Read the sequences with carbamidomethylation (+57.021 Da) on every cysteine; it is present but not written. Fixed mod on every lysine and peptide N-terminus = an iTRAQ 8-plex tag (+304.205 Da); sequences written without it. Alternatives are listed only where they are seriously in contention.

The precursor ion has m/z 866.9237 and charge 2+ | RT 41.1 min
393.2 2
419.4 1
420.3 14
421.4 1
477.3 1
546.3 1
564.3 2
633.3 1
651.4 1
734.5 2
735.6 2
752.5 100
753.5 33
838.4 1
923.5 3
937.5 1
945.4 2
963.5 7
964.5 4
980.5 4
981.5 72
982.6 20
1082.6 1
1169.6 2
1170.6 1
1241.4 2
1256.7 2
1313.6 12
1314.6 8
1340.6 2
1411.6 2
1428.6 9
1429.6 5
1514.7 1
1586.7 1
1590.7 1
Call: DGSSTNDPYVAFR
Confidence: confident, 99%
Modified residues: only the fixed ones
Elemental formula: C68[13C]7H113N20[15N]O26
Theoretical neutral mass: 1731.8371 Da
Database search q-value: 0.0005
Protein: Enhancer of polycomb homolog (Epc1, A0A8I6GEL3)
Order not fixed by the main ion series: G2-S3, S4-T5, N6-D7, P8-V10, A11-R13
Peak annotations: 393.2 [y3], 420.3 [b1], 421.4 [b1 isotope], 735.6 [y6-NH3], 752.5 [y6], 753.5 [y6 isotope], 981.5 [y8], 982.6 [y8 isotope], 1169.6 [y10], 1170.6 [y10 isotope], 1313.6 [y12], 1314.6 [y12 isotope]

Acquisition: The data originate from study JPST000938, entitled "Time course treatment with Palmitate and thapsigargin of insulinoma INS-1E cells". The sample was taken from Rattus rattus. Protein digestion was performed with trypsin. MS2 spectra: CID, acquired on LTQ Orbitrap Velos. MS2 resolution: low (0.5 m/z tolerance).